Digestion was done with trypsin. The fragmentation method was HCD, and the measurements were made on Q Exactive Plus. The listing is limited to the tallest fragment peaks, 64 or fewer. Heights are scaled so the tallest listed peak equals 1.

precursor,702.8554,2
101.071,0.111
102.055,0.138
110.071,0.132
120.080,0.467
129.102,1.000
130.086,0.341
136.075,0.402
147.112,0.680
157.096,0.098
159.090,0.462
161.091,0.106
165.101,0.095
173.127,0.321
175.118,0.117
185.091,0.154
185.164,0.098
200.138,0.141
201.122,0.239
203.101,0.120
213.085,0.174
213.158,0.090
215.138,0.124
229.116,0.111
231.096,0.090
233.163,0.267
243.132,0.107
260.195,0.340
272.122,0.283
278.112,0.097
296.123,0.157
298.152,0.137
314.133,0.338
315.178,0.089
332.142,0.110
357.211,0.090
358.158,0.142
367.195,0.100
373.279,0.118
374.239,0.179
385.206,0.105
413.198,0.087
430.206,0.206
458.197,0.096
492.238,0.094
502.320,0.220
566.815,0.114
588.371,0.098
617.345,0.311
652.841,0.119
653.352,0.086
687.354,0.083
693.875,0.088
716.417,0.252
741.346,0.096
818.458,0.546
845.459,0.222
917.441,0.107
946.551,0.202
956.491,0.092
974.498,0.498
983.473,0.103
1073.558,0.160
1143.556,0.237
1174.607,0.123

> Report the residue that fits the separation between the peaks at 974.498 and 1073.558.
Delta = 99.060; match: valine (V) (residue mass 99.068).

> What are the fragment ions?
{"129.102": "y1-H2O", "147.112": "y1", "974.498": "y8", "130.086": "y1-NH3", "260.195": "y2", "314.133": "b3-H2O", "617.345": "y5", "716.417": "y6", "845.459": "y7", "502.320": "y4", "213.085": "b2-H2O", "1073.558": "y9", "358.158": "internal-VEE", "102.055": "a1", "1174.607": "y10", "203.101": "a2", "373.279": "y3", "332.142": "b3", "956.491": "y8-H2O", "231.096": "b2", "413.198": "b4-H2O"}

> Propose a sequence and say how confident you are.
1) ETTVEEVN(deam)EILK 99%